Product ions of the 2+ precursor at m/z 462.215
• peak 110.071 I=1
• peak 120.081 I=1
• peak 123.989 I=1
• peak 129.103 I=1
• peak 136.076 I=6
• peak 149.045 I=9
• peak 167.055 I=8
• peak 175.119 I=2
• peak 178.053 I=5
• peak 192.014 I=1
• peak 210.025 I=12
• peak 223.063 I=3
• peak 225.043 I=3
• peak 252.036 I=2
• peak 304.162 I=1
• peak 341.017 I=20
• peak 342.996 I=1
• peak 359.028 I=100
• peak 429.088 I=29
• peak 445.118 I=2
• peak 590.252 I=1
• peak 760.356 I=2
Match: YGLGNDER
Estimated confidence: 90%
Elemental formula: C38H58N12O15; Theoretical neutral mass: 922.4145 Da; Explained intensity: 5%; Bond coverage: 4 of 7; Observed mass: 922.415 Da; Order not shown by the fragments: G2-L3, G4-D6
Fragment ions: 136.08 immonium Y; 175.12 y1; 304.16 y2; 590.25 y5; 760.36 y7

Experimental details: The protease here was trypsin. Mass spectrometer: Orbitrap Fusion. Fragment peaks have been charge-reduced to 1+ wherever their charge could be determined.